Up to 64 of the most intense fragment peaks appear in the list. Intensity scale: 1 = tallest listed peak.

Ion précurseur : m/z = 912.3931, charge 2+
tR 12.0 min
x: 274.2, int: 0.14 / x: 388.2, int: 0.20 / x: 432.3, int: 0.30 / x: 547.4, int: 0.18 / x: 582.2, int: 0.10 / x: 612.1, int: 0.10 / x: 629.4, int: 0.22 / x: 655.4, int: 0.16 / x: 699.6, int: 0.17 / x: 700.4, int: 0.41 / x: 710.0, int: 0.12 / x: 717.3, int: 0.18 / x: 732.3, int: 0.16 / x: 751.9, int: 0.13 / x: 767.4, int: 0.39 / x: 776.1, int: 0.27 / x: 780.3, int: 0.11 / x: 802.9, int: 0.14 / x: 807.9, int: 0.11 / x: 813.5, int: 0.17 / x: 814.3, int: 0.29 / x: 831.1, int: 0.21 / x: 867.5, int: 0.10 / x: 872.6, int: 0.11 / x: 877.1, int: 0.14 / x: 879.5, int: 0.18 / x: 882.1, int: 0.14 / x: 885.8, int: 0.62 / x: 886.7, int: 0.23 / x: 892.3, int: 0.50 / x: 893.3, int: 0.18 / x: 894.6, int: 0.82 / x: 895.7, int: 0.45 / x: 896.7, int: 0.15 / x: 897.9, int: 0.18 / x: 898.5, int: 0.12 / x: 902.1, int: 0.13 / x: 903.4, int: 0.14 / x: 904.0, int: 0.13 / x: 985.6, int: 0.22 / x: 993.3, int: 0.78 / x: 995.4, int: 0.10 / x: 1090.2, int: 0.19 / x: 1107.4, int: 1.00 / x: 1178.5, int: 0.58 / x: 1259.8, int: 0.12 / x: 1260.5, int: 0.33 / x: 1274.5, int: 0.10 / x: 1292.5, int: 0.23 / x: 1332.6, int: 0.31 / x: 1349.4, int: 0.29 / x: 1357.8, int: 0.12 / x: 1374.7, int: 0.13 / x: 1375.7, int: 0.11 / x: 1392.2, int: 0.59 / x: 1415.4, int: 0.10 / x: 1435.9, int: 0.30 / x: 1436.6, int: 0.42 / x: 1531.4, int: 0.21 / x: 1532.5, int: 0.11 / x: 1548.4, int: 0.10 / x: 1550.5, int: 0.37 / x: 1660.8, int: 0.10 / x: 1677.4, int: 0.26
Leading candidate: IC(+57.02)NSGNANTC(+57.02)NADGVEK
Confidence: highly likely, 90%
Modifications: carbamidomethylation on C2 and carbamidomethylation on C10
Monoisotopic mass: 1822.7574 Da
Bonds covered: 12 of 16
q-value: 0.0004
From protein: Arginine biosynthesis bifunctional protein ArgJ (argJ, A0A136WIE1)
Position in protein: 73-89
Protein's organism: Anaerotignum neopropionicum
Interpreted peaks:
274.2 b2+
388.2 b3+
432.3 y4+
547.4 y5+
700.4 b7-NH3+
717.3 b7+
732.3 y7+
776.1 y15++
814.3 b8-NH3+
892.3 y8+
893.3 y8+ isotope
903.4 p-H2O++
993.3 y9+
1107.4 y10+
1178.5 y11+
1260.5 b12-NH3+
1274.5 y12-H2O+
1292.5 y12+
1332.6 y13-NH3+
1349.4 y13+
1436.6 y14+
1548.4 b15+
1550.5 y15+

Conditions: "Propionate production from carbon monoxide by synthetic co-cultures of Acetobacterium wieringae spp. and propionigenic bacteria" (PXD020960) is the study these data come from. The study covers Acetobacterium wieringae and Anaerotignum neopropionicum DSM 3847. The digestion used trypsin. Note that the data were acquired on LTQ Orbitrap with CID fragmentation. Fragment tolerance: 0.5 m/z.